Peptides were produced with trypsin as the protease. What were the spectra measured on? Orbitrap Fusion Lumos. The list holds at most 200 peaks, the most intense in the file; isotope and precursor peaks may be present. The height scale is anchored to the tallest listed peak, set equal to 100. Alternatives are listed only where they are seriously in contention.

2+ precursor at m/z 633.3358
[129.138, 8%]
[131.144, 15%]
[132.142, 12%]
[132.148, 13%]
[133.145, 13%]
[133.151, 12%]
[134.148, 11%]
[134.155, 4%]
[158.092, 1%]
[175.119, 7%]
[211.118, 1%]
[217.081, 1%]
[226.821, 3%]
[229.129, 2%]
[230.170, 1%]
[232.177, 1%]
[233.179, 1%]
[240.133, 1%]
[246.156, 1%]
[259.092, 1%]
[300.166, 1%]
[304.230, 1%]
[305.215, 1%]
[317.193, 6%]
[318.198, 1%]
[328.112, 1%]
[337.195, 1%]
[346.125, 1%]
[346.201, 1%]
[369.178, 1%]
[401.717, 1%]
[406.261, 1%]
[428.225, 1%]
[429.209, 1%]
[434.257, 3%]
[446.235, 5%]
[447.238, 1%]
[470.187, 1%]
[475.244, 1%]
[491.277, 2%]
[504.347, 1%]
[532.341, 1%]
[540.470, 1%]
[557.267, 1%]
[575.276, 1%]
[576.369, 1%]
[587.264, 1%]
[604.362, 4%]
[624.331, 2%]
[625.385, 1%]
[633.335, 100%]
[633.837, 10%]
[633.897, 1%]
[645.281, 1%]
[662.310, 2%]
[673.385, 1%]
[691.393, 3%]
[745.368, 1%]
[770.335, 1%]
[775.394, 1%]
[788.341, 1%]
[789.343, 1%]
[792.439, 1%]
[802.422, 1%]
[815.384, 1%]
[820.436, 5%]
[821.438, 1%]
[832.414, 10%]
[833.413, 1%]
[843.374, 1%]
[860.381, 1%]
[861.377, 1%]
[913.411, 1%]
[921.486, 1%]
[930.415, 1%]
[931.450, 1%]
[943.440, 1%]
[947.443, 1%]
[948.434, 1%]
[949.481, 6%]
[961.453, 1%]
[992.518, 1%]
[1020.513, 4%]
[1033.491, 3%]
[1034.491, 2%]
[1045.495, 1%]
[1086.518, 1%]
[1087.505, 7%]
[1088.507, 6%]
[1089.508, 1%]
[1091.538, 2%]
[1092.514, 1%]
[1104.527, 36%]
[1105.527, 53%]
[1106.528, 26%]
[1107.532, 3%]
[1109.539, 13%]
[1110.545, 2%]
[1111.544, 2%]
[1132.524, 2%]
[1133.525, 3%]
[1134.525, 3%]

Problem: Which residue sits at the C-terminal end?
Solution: That is arginine (R).

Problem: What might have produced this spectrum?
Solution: (+304.21)-EGLSEEAAR (0.99)

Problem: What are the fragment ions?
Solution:
129.138	reporter ion
131.144	reporter ion
132.142	reporter ion
132.148	reporter ion
133.145	reporter ion
133.151	reporter ion
134.148	reporter ion
134.155	reporter ion
158.092	y1-NH3
175.119	y1
229.129	y2-NH3
246.156	y2
300.166	y3-NH3
305.215	whole tag
317.193	y3
318.198	y3 13C
328.112	int(SEE-H2O)
346.125	int(SEE)
406.261	a1
428.225	y4-H2O
429.209	y4-NH3
434.257	b1
446.235	y4
447.238	y4 13C
491.277	b2
557.267	y5-H2O
575.276	y5
576.369	a3
604.362	b3
624.331	parent-H2O(2+)
633.335	parent(2+)
633.837	parent(2+) 13C
645.281	y6-NH3
662.310	y6
673.385	b4-H2O
691.393	b4
775.394	y7
792.439	a5
802.422	b5-H2O
815.384	y8-NH3
820.436	b5
821.438	b5 13C
832.414	y8
833.413	y8 13C
921.486	a6
949.481	b6
992.518	a7
1020.513	b7

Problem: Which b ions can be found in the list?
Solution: b1, b2, b3, b4, b5, b6 and b7.

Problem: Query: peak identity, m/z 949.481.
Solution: Identity of m/z 949.481: b6 - the first 6 residues (EGLSEE), charge 1+.

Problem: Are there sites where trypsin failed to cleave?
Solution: It has none.

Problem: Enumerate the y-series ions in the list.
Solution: y1, y2, y3, y4, y5, y6, y7 and y8.